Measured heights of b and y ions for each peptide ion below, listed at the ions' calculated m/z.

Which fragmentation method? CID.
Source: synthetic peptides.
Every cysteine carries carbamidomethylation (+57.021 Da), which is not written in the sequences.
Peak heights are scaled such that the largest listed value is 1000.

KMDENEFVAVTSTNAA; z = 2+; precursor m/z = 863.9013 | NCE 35
260.143 = 4 b2
275.135 = 6 y3
375.170 = 16 b3
376.183 = 18 y4
463.215 = 32 y5
497.221 = 15 b8^2+
504.212 = 20 b4
564.262 = 245 y6
582.274 = 21 b10^2+
618.255 = 27 b5
632.798 = 24 b11^2+
663.331 = 123 y7
676.314 = 46 b12^2+
734.368 = 289 y8
747.298 = 106 b6
783.859 = 48 b14^2+
819.377 = 1000 b15^2+
833.436 = 205 y9
894.366 = 72 b7
980.505 = 44 y10
993.435 = 331 b8
1064.472 = 148 b9
1109.547 = 41 y11
1163.540 = 485 b10
1223.590 = 30 y12
1264.588 = 105 b11
1351.620 = 30 b12
1352.633 = 26 y13
1452.667 = 18 b13
1467.660 = 3 y14
1598.700 = 9 y15

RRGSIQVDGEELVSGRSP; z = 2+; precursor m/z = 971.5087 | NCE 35
313.210 = 24 b2
359.204 = 14 y3
416.225 = 3 y4
485.265 = 11 b9^2+
487.251 = 8 y9^2+
503.257 = 5 y5
549.786 = 5 b10^2+
570.347 = 20 b5
602.326 = 16 y6
614.307 = 9 b11^2+
715.410 = 191 y7
743.381 = 37 y14^2+
786.897 = 11 y15^2+
792.410 = 1000 b15^2+
797.474 = 23 b7
815.408 = 26 y16^2+
844.452 = 80 y8
870.461 = 199 b16^2+
893.458 = 113 y17^2+
912.501 = 396 b8
913.977 = 241 b17^2+
1030.516 = 519 y10
1098.565 = 33 b10
1145.543 = 29 y11
1227.608 = 37 b11
1372.670 = 26 y13
1629.808 = 35 y16

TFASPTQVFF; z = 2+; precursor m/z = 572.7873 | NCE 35
166.086 = 262 y1
249.123 = 158 b2
313.155 = 809 y2
320.160 = 222 b3
407.193 = 871 b4
412.223 = 160 y3
504.245 = 66 b5
540.282 = 282 y4
605.293 = 10 b6
641.329 = 22 y5
733.352 = 201 b7
738.382 = 345 y6
825.414 = 107 y7
832.420 = 950 b8
896.451 = 38 y8
979.488 = 1000 b9

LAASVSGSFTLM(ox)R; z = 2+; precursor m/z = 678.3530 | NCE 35
256.166 = 29 b3
322.154 = 38 y2
343.198 = 45 b4
414.208 = 55 y7^2+
435.238 = 82 y3
442.266 = 131 b5
457.724 = 16 y8^2+
507.258 = 22 y9^2+
529.298 = 60 b6
536.286 = 176 y4
550.774 = 105 y10^2+
586.292 = 205 y11^2+
586.320 = 205 b7
621.811 = 30 y12^2+
673.352 = 1 b8
683.354 = 15 y5
770.387 = 130 y6
820.420 = 23 b9
827.408 = 442 y7
914.440 = 1000 y8
921.468 = 20 b10
1013.508 = 133 y9
1034.552 = 17 b11
1100.541 = 104 y10
1171.578 = 44 y11
1181.587 = 25 b12
1242.615 = 3 y12